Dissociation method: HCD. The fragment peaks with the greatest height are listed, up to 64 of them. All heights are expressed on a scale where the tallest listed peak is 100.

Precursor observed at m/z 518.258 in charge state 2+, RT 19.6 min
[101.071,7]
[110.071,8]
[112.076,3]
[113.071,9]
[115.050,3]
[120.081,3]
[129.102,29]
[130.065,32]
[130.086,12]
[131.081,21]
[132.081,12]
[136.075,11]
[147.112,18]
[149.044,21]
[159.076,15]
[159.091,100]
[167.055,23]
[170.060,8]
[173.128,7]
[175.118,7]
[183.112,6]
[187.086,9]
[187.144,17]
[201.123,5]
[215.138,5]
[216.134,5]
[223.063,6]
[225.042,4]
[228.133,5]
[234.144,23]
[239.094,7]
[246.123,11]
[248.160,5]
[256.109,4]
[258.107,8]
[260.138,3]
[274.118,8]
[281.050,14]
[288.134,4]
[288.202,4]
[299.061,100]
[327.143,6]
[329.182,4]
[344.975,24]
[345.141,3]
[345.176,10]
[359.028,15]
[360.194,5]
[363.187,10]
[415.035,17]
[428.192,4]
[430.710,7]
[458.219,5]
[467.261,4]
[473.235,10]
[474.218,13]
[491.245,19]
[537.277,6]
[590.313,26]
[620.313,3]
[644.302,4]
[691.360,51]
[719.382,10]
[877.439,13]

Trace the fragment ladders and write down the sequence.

Precursor (2+) at m/z 518.258: neutral mass 1034.501 Da.

y ions, from the C-terminus, starting at water plus a proton (19.018):
y1 147.112: +128.094 = K
y2 234.144: +87.032 = S
y3 363.187: +129.043 = E
y4 491.245: +128.058 = Q
y5 590.313: +99.068 = V
y6 691.360: +101.047 = T
y7 877.439: +186.079 = W
The last y ion falls 158.07 short of MH+, which corresponds to maybe A + S, or G + T; order not shown

Reading, N- to C-terminus: {158.07}WTVQESK (unresolved stretches are given as masses).

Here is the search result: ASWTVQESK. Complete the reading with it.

- AS: calculated 158.069, observed 158.07
Its calculated mass is 1034.503 Da, and the precursor gives 1034.501.

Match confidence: 99%
Peak labels:
mz,ion
159.091,W immonium
691.360,y6
129.102,y1-H2O
590.313,y5
234.144,y2
131.081,a2
491.245,y4
147.112,y1
159.076,b2
474.218,y4-NH3
877.439,y7
130.086,y1-NH3
246.123,y4 2+
345.176,y3-H2O
473.235,y4-H2O
363.187,y3
258.107,internal QE
274.118,internal SW
101.071,Q immonium
173.128,internal TV-CO
430.710,y7-NH3 2+
327.143,b3-H2O
183.112,internal TV-H2O
228.133,internal VQ
216.134,y2-H2O
201.123,internal TV
329.182,internal TVQ
288.134,internal WT
256.109,internal SW-H2O
428.192,b4-H2O
260.138,internal WT-CO
345.141,internal QES